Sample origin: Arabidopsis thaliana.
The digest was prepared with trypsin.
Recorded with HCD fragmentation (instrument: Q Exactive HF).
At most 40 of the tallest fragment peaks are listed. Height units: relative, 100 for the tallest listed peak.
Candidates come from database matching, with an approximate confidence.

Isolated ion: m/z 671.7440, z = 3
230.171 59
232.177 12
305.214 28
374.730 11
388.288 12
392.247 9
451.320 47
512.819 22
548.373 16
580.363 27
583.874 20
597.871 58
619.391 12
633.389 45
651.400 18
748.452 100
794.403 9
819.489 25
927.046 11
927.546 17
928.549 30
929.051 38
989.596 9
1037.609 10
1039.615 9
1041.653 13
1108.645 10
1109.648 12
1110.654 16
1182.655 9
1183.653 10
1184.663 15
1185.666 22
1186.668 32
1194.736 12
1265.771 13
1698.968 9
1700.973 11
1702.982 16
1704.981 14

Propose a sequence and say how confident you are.
1. [TMTpro]-SK[TMTpro]AEK[Acetyl]APAEK[TMTpro] (90%)

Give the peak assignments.
y1 451.32
y2 580.36
y3 651.40
y4 748.45
y4^2 374.73
y5 819.49
y6 989.60
b1 392.25
b4^2 512.82
b5 1194.74
b5^2 597.87
b6 1265.77
b6^2 633.39
intact tag 305.21

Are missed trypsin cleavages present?
missed=1; after K2.

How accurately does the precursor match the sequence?
A theoretical m/z of 671.7435 puts the error at +0.7 ppm.

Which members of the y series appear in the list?
y1, y2, y3, y4, y5 and y6.